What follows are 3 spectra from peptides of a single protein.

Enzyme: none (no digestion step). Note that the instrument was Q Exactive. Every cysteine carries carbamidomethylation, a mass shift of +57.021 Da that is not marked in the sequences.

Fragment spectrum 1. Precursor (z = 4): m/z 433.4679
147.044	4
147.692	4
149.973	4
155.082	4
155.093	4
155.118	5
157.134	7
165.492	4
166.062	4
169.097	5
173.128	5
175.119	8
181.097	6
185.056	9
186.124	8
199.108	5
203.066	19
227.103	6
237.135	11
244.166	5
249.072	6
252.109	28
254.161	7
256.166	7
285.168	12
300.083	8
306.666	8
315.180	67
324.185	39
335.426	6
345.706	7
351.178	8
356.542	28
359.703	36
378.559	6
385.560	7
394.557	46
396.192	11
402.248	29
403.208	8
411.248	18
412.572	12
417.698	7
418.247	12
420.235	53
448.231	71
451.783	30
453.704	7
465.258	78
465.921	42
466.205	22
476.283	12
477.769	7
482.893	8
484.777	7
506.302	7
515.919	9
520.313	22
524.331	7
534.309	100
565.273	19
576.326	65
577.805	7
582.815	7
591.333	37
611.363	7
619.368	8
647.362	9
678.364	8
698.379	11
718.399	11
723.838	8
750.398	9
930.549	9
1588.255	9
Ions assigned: 249.072 = y2 +DD, 285.168 = b3 +RAG, 448.231 = b4 +Y, 576.326 = b5 +K, 647.362 = b6 +A, 324.185 = b6 2+, 718.399 = b7 +A, 359.703 = b7 2+, 930.549 = b9 +IV, 534.309 = b10 2+ +H, 356.542 = b10 3+, 591.333 = b11 2+ +N, 394.557 = b11 3+, 698.379 = b13 2+ +VD, 465.921 = b13 3+, 315.180 = b6-H2O 2+, 582.815 = b11-NH3 2+, 420.235 = a4, 619.368 = a6, 185.056 = int. DS-H2O, 203.066 = int. DS, 237.135 = int. VH, 252.109 = int. HN, 256.166 = int. AAI, 351.178 = int. VHN, 466.205 = int. HNVD
Peptide candidates:
1) RAGYKAAIVHNVDSDD (0.99)

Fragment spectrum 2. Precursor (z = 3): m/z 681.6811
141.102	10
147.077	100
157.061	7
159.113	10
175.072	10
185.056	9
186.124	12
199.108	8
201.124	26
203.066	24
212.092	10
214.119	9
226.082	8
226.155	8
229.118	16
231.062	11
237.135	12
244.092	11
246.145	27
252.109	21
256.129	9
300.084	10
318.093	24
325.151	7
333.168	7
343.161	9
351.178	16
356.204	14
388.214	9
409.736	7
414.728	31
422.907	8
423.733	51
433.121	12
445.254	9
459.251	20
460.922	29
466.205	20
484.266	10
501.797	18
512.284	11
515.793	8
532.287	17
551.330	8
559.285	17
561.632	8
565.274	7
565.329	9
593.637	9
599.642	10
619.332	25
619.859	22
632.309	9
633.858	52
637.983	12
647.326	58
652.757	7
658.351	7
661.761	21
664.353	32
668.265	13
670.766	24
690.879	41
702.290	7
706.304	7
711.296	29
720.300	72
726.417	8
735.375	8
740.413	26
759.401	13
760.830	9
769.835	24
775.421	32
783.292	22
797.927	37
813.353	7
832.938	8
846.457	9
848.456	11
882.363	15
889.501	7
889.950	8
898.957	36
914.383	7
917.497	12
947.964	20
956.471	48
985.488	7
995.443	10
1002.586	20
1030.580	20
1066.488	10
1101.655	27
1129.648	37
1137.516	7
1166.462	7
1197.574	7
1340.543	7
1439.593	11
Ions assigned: 914.383 = y8, 1197.574 = y11 +AIV, 356.204 = b3 +AQR, 484.266 = b5 +AG, 647.326 = b6 +Y, 775.421 = b7 +K, 388.214 = b7 2+, 846.457 = b8 +A, 423.733 = b8 2+, 917.497 = b9 +A, 459.251 = b9 2+, 1030.580 = b10 +I, 515.793 = b10 2+, 1129.648 = b11 +V, 565.329 = b11 2+, 633.858 = b12 2+ +H, 690.879 = b13 2+ +N, 740.413 = b14 2+ +V, 797.927 = b15 2+ +D, 898.957 = b17 2+ +SD, 956.471 = b18 2+ +D, 229.118 = y2-H2O, 995.443 = y9-H2O, 414.728 = b8-H2O 2+, 889.950 = b17-H2O 2+, 947.964 = b18-NH3 2+, 619.332 = a6, 889.501 = a9, 1002.586 = a10, 1101.655 = a11, 300.084 = int. DSD-H2O, 318.093 = int. DSD, 351.178 = int. VHN, 433.121 = int. DSDD, 466.205 = int. HNVD
Peptide candidates:
1) AQRAGYKAAIVHNVDSDDL (0.99)

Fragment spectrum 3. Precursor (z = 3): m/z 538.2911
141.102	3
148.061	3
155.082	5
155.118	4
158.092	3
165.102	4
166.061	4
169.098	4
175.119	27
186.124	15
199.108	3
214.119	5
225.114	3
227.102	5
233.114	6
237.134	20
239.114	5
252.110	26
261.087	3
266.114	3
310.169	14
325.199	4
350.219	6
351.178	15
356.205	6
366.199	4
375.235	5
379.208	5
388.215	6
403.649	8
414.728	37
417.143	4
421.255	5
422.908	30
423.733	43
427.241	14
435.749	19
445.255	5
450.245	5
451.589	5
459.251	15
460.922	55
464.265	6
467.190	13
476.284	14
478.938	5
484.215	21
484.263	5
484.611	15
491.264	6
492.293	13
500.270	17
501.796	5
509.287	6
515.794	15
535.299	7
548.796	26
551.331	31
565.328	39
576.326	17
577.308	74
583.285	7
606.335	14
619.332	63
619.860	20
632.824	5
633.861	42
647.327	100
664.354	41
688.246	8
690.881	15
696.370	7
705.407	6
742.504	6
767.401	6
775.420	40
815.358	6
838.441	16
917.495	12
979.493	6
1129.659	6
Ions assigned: 233.114 = y2 +VD, 484.215 = y4 +HN, 583.285 = y5 +V, 696.370 = y6 +I, 767.401 = y7 +A, 838.441 = y8 +A, 356.205 = b3 +AQR, 427.241 = b4 +A, 484.263 = b5 +G, 647.327 = b6 +Y, 775.420 = b7 +K, 388.215 = b7 2+, 423.733 = b8 2+ +A, 917.495 = b9 +A, 459.251 = b9 2+, 515.794 = b10 2+ +I, 1129.659 = b11 +V, 565.328 = b11 2+, 633.861 = b12 2+ +H, 690.881 = b13 2+ +N, 467.190 = y4-NH3, 379.208 = b7-H2O 2+, 414.728 = b8-H2O 2+, 450.245 = b9-H2O 2+, 619.332 = a6, 350.219 = int. IVH, 351.178 = int. VHN, 421.255 = int. AIVH, 464.265 = int. IVHN
Peptide candidates:
1) AQRAGYKAAIVHNVD (0.99)

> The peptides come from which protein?
E3 ubiquitin-protein ligase RNF13 (Rnf13, O54965, Mus musculus).

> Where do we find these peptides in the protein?
AQRAGYKAAIVHNVD (111-125), AQRAGYKAAIVHNVDSDDL (111-129), RAGYKAAIVHNVDSDD (113-128).

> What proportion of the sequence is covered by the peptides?
Coverage: 19 of 381 residues, 5%.